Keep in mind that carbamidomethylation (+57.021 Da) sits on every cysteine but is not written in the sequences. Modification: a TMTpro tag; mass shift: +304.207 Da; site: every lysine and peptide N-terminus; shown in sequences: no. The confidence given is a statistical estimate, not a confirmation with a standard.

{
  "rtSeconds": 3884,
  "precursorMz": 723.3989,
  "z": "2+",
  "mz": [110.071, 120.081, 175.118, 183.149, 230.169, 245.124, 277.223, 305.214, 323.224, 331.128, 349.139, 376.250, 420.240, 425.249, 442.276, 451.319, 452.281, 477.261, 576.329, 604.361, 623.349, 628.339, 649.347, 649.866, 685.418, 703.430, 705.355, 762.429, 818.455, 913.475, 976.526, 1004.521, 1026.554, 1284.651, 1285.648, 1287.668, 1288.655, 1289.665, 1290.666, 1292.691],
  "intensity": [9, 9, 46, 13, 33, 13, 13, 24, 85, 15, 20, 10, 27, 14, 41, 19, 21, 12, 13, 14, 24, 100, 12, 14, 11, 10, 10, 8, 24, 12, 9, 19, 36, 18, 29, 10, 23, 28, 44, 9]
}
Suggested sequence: DIAVDGEPLGR
Reliability: very strong
Formula: C56[13C]7H105N15[15N]2O21
Theoretical neutral mass: 1444.7846 Da
Share of listed intensity explained: 43%
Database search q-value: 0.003
Protein: Peptidyl-prolyl cis-trans isomerase A (PPIA, P62937)
Species: Homo sapiens
Precursor neutral mass: 1444.783 Da
Cleavage: one end was not made by the enzyme
Order not fixed by the main ion series: G6-E7, P8-G10
Peak identities: 628.339 (y6); 175.118 (y1); 442.276 (y4); 1026.554 (y10); 420.240 (b1); 305.214 (whole tag); 818.455 (b5); 1004.521 (b7); 604.361 (b3); 425.249 (y4-NH3); 913.475 (y9); 685.418 (b4-H2O); 703.430 (b4); 976.526 (a7)

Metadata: In terms of species, the sample is from Homo sapiens. The sample was digested using trypsin. Spectra were acquired by HCD fragmentation; the instrument was Orbitrap Exploris 480.